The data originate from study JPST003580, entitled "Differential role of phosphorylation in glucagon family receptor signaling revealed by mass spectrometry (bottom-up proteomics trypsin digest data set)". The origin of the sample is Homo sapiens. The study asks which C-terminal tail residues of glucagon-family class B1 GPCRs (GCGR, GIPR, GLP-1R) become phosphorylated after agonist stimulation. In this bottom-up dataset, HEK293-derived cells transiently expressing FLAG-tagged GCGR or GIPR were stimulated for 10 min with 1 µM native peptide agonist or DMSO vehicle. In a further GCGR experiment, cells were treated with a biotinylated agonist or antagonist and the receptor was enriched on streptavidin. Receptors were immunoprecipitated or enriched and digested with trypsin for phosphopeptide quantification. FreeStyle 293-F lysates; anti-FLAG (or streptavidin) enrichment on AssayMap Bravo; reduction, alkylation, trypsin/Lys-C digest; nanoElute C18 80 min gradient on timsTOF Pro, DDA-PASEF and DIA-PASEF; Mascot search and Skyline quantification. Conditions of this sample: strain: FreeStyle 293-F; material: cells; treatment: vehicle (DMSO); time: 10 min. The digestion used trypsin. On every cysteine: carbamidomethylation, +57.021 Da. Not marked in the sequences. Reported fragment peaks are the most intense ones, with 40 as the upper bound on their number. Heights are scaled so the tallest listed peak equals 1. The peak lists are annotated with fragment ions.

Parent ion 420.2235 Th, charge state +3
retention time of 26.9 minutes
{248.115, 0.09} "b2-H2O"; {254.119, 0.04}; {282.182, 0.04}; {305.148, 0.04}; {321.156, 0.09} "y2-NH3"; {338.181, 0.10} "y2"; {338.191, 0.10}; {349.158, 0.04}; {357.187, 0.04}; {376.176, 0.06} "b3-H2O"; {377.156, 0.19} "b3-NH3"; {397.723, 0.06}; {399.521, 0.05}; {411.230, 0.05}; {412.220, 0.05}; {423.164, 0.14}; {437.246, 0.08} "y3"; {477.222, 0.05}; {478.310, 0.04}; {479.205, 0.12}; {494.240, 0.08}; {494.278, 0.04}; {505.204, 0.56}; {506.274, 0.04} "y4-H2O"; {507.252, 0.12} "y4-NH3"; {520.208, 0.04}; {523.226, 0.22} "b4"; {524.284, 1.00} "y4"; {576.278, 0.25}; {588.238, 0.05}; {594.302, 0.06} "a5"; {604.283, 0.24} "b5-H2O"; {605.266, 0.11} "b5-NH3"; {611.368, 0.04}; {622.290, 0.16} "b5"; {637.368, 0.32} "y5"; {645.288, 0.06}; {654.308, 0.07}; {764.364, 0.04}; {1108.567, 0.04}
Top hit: QHQEVISVYR (0.99)
Modified residues: none
Mass error: +1.7 ppm
Bonds covered: 5 of 9
Protein: Ankycorbin (RAI14, Q9P0K7)
Location: 938-947
Protein's organism: Homo sapiens
Neutral mass: 1257.649 Da
Stretches of unproven order: Q1-E4, Y9-R10